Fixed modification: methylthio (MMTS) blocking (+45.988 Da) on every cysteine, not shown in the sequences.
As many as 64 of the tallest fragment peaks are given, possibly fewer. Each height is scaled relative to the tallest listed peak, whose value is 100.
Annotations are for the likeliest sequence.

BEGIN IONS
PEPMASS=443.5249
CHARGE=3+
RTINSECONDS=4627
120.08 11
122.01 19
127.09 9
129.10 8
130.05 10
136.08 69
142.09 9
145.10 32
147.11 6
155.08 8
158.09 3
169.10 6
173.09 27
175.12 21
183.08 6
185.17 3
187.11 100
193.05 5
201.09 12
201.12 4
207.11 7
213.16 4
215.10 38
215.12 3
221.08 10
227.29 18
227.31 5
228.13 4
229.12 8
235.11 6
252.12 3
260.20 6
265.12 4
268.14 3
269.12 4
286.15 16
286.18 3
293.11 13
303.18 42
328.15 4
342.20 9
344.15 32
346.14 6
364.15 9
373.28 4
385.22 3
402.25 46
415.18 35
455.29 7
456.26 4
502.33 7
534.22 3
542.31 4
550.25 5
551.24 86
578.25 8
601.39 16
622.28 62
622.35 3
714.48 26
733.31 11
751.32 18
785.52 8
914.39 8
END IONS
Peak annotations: y1 +R (175.12); y2 +Q (303.18); y3 +V (402.25); y4 +C (551.24); y5 +A (622.28); y6 +E (751.32); y7 +Y (914.39); b2 +DV (215.10); b3 +E (344.15); b4 +A (415.18); b5 +Y (578.25); y1-NH3 (158.09); y2-NH3 (286.15); y3-NH3 (385.22); y4-NH3 (534.22); y6-H2O (733.31); a2 (187.11); a5 (550.25); internal-EA-CO (173.09); internal-EA-H2O (183.08); internal-EA (201.09); internal-VE-CO (201.12); internal-AY-CO (207.11); internal-VQ (228.13); internal-VE (229.12); internal-AY (235.11); internal-YE-CO (265.12); internal-YE (293.11); internal-EAY-H2O (346.14); internal-EAY (364.15); imm Y (136.08)
Best candidate: DVEAYEACVQR
Probability correct: 99%
Not ruled out: none
Theoretical neutral mass: 1327.5537 Da | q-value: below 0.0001 | Measured neutral mass: 1327.553 Da | Stretches of unproven order: D1-V2

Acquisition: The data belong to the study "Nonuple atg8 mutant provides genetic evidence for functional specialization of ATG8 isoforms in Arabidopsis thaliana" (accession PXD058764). Organism: Arabidopsis thaliana. Digestion protease: trypsin. The measurements used Orbitrap Exploris 480 as the mass spectrometer and HCD for fragmentation.